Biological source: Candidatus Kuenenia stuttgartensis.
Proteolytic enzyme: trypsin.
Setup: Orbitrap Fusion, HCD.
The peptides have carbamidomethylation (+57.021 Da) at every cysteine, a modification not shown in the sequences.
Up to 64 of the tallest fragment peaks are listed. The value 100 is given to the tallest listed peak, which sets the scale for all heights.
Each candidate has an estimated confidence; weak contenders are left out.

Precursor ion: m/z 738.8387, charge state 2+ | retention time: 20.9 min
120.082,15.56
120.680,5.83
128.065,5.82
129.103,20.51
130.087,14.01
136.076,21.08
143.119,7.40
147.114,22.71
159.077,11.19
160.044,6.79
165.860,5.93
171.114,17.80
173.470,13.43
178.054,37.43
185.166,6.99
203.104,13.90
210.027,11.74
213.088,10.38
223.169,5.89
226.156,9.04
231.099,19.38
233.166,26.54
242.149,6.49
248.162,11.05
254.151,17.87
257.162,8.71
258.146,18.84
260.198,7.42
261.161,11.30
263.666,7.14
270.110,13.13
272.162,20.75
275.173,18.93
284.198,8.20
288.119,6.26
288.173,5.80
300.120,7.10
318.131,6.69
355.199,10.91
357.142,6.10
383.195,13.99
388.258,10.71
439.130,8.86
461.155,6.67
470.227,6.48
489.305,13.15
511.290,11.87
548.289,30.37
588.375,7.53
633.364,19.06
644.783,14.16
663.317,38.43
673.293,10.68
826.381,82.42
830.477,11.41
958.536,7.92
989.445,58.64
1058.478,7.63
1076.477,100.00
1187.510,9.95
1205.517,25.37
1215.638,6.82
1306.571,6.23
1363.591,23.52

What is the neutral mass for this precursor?
Subtract 1.00728 from the m/z and multiply the result by 2: 1475.663 Da.

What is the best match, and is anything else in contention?
LGTESYYDCIQK
Assignment confidence: almost certain, 99%

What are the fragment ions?
y8: 1076.477
y6: 826.381
y7: 989.445
y5: 663.317
y4: 548.289
y9: 1205.517
y11: 1363.591
y1: 147.114
immonium Y: 136.076
b3: 272.162
y1-18: 129.103
int(TE): 231.099
y2: 275.173
y2-17: 258.146
b3-18: 254.151
b2: 171.114
y10-18^2: 644.783
y1-17: 130.087
b4-18: 383.195
int(TE-28): 203.104
int(GTE-18): 270.110
int(GT): 159.077
y3: 388.258
y11-18^2: 673.293
int(TE-18): 213.088
y9-18: 1187.510
int(YDC): 439.130
y2-18: 257.162
a2: 143.119
int(TES-18): 300.120
int(TES): 318.131
int(IQ): 242.149
b5-18: 470.227
int(GTE): 288.119
y10: 1306.571

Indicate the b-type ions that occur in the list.
b2 and b3.

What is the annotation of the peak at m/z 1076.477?
Assignment for m/z 1076.477: y8, i.e. the last 8 residues (SYYDCIQK), charge 1+.

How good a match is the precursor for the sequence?
The theoretical m/z is 738.8374, which gives an error of +1.8 ppm.

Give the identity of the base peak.
The ion y8 accounts for m/z 1076.477: the last 8 residues (SYYDCIQK), charge 1+.